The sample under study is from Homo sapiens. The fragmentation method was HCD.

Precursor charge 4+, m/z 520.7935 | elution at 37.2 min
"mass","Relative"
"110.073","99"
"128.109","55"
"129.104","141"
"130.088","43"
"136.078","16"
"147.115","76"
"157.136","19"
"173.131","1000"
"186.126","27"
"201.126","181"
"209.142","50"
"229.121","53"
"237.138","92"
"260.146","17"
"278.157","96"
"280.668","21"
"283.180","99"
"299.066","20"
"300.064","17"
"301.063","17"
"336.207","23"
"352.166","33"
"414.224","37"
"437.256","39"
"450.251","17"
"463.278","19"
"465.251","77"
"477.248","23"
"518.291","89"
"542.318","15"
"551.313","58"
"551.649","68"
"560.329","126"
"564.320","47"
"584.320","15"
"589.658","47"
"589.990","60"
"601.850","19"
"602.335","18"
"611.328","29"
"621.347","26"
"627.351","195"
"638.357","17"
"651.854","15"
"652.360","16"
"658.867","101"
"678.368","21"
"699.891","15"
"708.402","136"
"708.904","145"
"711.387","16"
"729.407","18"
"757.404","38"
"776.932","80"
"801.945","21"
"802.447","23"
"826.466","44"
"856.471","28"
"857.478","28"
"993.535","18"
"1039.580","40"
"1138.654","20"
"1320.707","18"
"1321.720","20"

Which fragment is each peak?
173.131 -> a2+, 627.351 -> y18+++, 201.126 -> b2+, 708.904 -> y14++ isotope, 129.104 -> y1-H2O+, 708.402 -> y14++, 560.329 -> y5+, 658.867 -> y13++, 283.180 -> internal PGK, 110.073 -> immonium H, 278.157 -> y2+, 237.138 -> internal VH, 518.291 -> y15+++, 776.932 -> y15++, 465.251 -> internal LDVH, 147.115 -> y1+, 551.649 -> y16+++ isotope, 589.990 -> y17+++ isotope, 551.313 -> y16+++, 229.121 -> internal LD, 209.142 -> internal VH-CO, 589.658 -> y17+++, 826.466 -> y16++, 130.088 -> y1-NH3+, 414.224 -> internal PGKM, 352.166 -> internal DVH, 186.126 -> internal GK, 336.207 -> internal VHV, 280.668 -> y5++, 463.278 -> y4+, 601.850 -> y12++, 729.407 -> y7-NH3+, 260.146 -> y2-H2O+, 450.251 -> internal VHVN, 711.387 -> b14++, 699.891 -> y14-NH3++

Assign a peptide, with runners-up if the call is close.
{"SILDVHVNVGGRSSVPGKMK": "99%"}

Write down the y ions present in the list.
y1, y2, y4, y5, y12, y13, y14, y15, y16, y17 and y18.

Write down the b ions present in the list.
b2 and b14.

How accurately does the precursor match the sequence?
Error in ppm: +9.1 (calculated m/z 520.7887).

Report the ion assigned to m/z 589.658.
The identity of the m/z 589.658 peak is y17+++: the last 17 residues (DVHVNVGGRSSVPGKMK), charge 3+.